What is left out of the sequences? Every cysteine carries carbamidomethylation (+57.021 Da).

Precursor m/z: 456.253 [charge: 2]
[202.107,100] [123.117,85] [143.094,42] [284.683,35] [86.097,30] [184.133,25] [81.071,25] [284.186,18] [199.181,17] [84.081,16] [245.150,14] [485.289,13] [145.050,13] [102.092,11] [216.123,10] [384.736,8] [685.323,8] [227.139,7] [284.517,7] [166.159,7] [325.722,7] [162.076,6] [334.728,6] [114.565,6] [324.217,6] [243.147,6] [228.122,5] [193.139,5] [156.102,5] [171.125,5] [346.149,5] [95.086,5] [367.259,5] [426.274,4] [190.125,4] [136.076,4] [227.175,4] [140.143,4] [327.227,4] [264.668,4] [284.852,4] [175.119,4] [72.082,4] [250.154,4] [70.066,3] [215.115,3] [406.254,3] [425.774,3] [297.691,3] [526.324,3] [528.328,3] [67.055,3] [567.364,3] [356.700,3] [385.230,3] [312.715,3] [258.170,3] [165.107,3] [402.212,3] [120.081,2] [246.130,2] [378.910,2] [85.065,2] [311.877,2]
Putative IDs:
  LLAEYFR (prob. 0.55)
Neutral mass: 910.491 Da
Fragment matches: {"imm. L/I": 86.10, "a2+": 199.18, "y5+": 685.32, "imm. Y": 136.08, "b2+": 227.18, "y1+": 175.12, "imm. F": 120.08}

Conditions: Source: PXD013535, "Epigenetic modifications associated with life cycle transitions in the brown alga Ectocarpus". This sample is of Ectocarpus siliculosus origin. Conditions of this sample: strain: Ec32; material: histones from isolated nuclei; extract: acid-extracted histones, SDS-PAGE gel band, protease digest. The peptides come from proteins digested with trypsin. Measured on Q Exactive HF-X (HCD).